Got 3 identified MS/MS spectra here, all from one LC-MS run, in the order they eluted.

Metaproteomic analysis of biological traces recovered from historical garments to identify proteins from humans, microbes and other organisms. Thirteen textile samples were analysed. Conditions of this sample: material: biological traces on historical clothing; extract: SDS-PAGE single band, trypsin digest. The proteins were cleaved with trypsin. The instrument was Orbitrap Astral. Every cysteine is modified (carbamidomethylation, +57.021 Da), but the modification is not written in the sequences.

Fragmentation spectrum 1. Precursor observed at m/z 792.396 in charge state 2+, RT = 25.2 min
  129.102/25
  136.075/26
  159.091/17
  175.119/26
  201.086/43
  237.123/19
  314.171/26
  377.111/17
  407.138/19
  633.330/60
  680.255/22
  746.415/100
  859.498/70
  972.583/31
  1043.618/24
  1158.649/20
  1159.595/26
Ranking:
1. YTCDALIIATGASAR selected as M+1 (confidence 99%)
Mods: only the fixed ones
Chemical formula: C67H111N19O23S
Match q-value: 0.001
Stretches of unproven order: Y1-C3, A9-A14
Peak identities:
  129.102/25 [?]
  136.075/26 [immonium Y]
  159.091/17 [?]
  175.119/26 [y1]
  201.086/43 [?]
  237.123/19 [a2]
  314.171/26 [?]
  377.111/17 [TCD internal]
  407.138/19 [b3-H2O]
  633.330/60 [y7]
  680.255/22 [?]
  746.415/100 [y8]
  859.498/70 [y9]
  972.583/31 [y10]
  1043.618/24 [y11]
  1158.649/20 [y12]
  1159.595/26 [?]

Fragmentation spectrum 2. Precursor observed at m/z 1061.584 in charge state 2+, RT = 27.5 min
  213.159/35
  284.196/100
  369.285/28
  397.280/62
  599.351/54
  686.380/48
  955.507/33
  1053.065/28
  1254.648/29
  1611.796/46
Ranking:
1. VLALLGDSVTTDHISPAGNIK selected as M+1 (confidence 90%)
Mods: none
Chemical formula: C93H157N25O31
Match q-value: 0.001
Stretches of unproven order: V1-L2, G6-I14, P16-K21
Peak identities:
  213.159/35 [b2]
  284.196/100 [b3]
  369.285/28 [a4]
  397.280/62 [b4]
  599.351/54 [y6]
  686.380/48 [y7]
  955.507/33 [?]
  1053.065/28 [?]
  1254.648/29 [?]
  1611.796/46 [y16]

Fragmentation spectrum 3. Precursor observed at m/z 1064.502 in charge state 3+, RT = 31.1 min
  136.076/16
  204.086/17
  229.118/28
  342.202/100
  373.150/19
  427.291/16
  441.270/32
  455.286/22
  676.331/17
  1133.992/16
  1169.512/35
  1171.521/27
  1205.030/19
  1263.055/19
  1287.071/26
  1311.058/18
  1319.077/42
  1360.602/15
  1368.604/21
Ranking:
1. IDILVNNAAFQM[+15.9949]SHETLEEIDDDEWVK selected as M+1 (confidence 90%)
Mods: oxidation on M12
Chemical formula: C139H212N34O50S
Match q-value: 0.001
Stretches of unproven order: I1-D2, F10-D22, D23-K27
Peak identities:
  136.076/16 [?]
  204.086/17 [?]
  229.118/28 [b2]
  342.202/100 [b3]
  373.150/19 [?]
  427.291/16 [a4]
  441.270/32 [DILV internal]
  455.286/22 [b4]
  676.331/17 [y5]
  1133.992/16 [y18++]
  1169.512/35 [y19++]
  1171.521/27 [?]
  1205.030/19 [y20++]
  1263.055/19 [?]
  1287.071/26 [y22-CH4SO++]
  1311.058/18 [?]
  1319.077/42 [y22++]
  1360.602/15 [?]
  1368.604/21 [y23++]